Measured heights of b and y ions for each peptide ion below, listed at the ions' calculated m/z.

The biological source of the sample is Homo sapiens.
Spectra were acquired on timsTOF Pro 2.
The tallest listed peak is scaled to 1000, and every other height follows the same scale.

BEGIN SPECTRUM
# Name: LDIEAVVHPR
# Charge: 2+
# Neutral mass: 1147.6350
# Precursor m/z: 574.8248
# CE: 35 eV
Ion m/z	Relative intensity	assignment
229.118	442	b2
272.172	471	y2
342.202	791	b3
409.231	333	y3
471.245	632	b4
508.299	899	y4
542.282	275	b5
607.367	661	y5
641.350	317	b6
678.405	987	y6
740.419	312	b7
807.447	1000	y7
920.531	310	y8
1035.558	87	y9
END SPECTRUM

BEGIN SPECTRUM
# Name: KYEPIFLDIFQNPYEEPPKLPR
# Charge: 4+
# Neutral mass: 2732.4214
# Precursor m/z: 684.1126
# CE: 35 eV
Ion m/z	Relative intensity	assignment
385.256	303	y3
421.208	582	b3
503.766	333	b8^2
610.404	602	y5
613.332	950	y10^2
631.345	458	b5
670.354	716	y11^2
707.456	731	y6
734.383	761	y12^2
754.893	1000	b12^2
778.413	433	b6
807.917	702	y13^2
836.499	592	y7
891.497	318	b7
921.973	731	y15^2
965.541	502	y8
1006.524	378	b8
1119.609	224	b9
1225.658	284	y10
1339.700	353	y11
1508.778	204	b12
END SPECTRUM

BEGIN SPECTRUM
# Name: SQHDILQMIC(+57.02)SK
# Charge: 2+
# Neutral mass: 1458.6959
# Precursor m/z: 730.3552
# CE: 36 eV
Ion m/z	Relative intensity	assignment
353.157	539	b3
394.175	599	y3
468.184	221	b4
507.260	479	y4
581.268	553	b5
638.300	922	y5
694.352	599	b6
766.359	654	y6
822.410	300	b7
879.443	1000	y7
992.527	221	y8
1107.554	258	y9
1226.566	277	b10
END SPECTRUM